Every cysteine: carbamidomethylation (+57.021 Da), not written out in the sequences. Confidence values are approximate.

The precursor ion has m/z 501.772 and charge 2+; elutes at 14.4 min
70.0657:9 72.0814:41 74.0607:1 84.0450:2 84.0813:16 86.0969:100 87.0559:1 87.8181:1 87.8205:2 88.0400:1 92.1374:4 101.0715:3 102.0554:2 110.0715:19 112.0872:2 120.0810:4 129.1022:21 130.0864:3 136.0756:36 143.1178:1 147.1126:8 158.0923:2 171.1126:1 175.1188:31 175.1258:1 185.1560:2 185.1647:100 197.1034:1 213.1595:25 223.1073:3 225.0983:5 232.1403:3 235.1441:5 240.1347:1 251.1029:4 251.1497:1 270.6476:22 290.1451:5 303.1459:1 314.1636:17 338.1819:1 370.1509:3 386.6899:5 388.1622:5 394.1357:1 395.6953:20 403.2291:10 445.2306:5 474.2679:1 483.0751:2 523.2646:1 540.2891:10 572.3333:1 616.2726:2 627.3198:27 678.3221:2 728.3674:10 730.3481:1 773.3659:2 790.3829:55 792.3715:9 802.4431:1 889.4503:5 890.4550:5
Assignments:
y1 175.1188
y2 290.1451
y3 403.2291
y4 540.2891
y4++ 270.6476
y5 627.3198
y5++ 314.1636
y6 790.3829
y6++ 395.6953
y7 889.4503
y7++ 445.2306
b2 213.1595
y1-NH3 158.0923
y4-NH3 523.2646
y6-H2O++ 386.6899
a2 185.1647
int SH-CO 197.1034
int YS-CO 223.1073
int SH 225.0983
int YS 251.1029
int HI 251.1497
int SHI 338.1819
int YSH-H2O 370.1509
int YSH 388.1622
immonium V 72.0814
immonium L/I 86.0969
immonium D 88.0400
immonium H 110.0715
immonium R-NH3 112.0872
immonium Y 136.0756
y7 isotope 890.4550
ID: LVYSHIDR
Estimated confidence: 0.99
Modifications: none | Formula: C45H71N13O13 | Calculated mass: 1001.5294 Da | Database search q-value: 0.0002 | Neutral mass: 1001.529 Da

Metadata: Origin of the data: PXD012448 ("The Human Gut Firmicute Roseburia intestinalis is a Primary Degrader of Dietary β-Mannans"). Sample species: Roseburia intestinalis L1-82. Sample details: strain: L1-82; genome: PRJNA30005; medium: YCFA with 0.5% acetylated galactoglucomannan; time: mid-exponential phase. Cleaved with trypsin. Mass spectrometer: Q Exactive. Fragmentation method: HCD.